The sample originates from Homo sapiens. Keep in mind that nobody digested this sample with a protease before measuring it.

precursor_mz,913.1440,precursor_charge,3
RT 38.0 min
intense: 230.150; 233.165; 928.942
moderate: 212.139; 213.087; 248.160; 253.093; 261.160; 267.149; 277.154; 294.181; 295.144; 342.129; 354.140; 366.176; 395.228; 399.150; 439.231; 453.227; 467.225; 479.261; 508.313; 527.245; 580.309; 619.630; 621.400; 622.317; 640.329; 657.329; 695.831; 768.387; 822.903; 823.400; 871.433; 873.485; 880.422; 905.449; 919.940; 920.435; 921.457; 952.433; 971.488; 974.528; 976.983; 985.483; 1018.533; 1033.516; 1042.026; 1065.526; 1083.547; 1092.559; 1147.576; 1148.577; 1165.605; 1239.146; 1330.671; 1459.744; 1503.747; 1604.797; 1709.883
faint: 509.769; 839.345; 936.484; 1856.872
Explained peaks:
294.18	y2
395.23	y3
508.31	y4
621.40	y5
873.49	y7
974.53	y8
1459.74	y12
1709.88	y14
1239.15	y21++
261.16	b2
1165.61	b10
277.15	y2-NH3
479.26	y8-NH3++
1147.58	b10-H2O
1148.58	b10-NH3
1503.75	b13-H2O
233.17	a2
342.13	internal PDE
354.14	internal THD
366.18	internal HDI
399.15	internal PDEG
467.23	internal LTHD
527.25	internal PDEGK
640.33	internal PDEGKL
Shortlist:
* FLPDEGKLQHLENELTHDIITKF (probable)
Modifications: none | Molecular formula: C125H193N31O38 | Calculated mass: 2736.4123 Da | Bonds covered: 10 of 22 | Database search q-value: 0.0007 | Source protein: Alpha-1-antitrypsin (SERPINA1, P01009) | Residues: 277-299 | Neutral mass: 2736.410 Da | Order not fixed by the main ion series: F1-L2, P3-Q9, E12-L15, H17-D18, K22-F23